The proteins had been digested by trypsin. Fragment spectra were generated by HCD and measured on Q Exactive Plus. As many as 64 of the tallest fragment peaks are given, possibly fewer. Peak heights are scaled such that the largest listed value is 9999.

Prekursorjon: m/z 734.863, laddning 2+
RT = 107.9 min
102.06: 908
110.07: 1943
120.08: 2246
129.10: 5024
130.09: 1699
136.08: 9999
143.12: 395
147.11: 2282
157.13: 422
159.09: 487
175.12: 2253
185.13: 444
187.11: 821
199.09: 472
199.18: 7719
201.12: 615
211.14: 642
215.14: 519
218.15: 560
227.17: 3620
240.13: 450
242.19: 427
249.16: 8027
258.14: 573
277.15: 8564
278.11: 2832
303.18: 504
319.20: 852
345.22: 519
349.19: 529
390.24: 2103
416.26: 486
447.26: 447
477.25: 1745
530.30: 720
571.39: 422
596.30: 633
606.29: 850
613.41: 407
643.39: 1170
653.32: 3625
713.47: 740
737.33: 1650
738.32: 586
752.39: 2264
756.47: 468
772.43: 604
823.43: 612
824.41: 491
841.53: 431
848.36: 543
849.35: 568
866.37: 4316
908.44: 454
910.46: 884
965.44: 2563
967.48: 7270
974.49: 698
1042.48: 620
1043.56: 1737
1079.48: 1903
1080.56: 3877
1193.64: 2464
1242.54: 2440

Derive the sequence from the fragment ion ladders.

At charge 2+, a precursor m/z of 734.863 gives a neutral mass of 1467.711 Da.

y ions, from the C-terminus, starting at water plus a proton (19.018):
y1 147.11: +128.09 = K
y2 218.15: +71.04 = A
y3 349.19: +131.04 = M
y4 477.25: +128.06 = Q
y5 606.29: +129.04 = E
y6 737.33: +131.04 = M
y7 866.37: +129.04 = E
y8 965.44: +99.07 = V
y9 1079.48: +114.04 = N
y10 1242.54: +163.06 = Y
Spacing between the final y ion and MH+: 226.18 = possibly L/I + L/I

Start at 1.007 (a proton) and follow the b series from the N-terminus:
b2 227.17: +226.16 = possibly L/I + L/I
b3 390.24: +163.07 = Y

The steps fix [gap 226.16]YNVEMEQMAK, where a mass stands for residues that they leave open.

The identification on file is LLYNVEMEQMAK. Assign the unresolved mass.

Gap 226.16 -> LL (226.168)
Peptide mass: 1467.710 Da (calculated).

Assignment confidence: 99%
Peak assignments:
| m/z | ion |
|---|---|
| 102.06 | imm(E) |
| 129.10 | y1-H2O |
| 130.09 | y1-NH3 |
| 136.08 | imm(Y) |
| 147.11 | y1 |
| 199.18 | a2 |
| 201.12 | y2-NH3 |
| 218.15 | y2 |
| 227.17 | b2 |
| 349.19 | y3 |
| 390.24 | b3 |
| 477.25 | y4 |
| 606.29 | y5 |
| 737.33 | y6 |
| 848.36 | y7-H2O |
| 849.35 | y7-NH3 |
| 866.37 | y7 |
| 965.44 | y8 |
| 1079.48 | y9 |
| 1242.54 | y10 |
Further peaks fit a co-eluting peptide: VETLHDFEAANSDELNLQR (3+, m/z 734.35): y1 175.12, y2 303.18, y3 416.26, y4 530.30, y6 772.43, b9 1042.48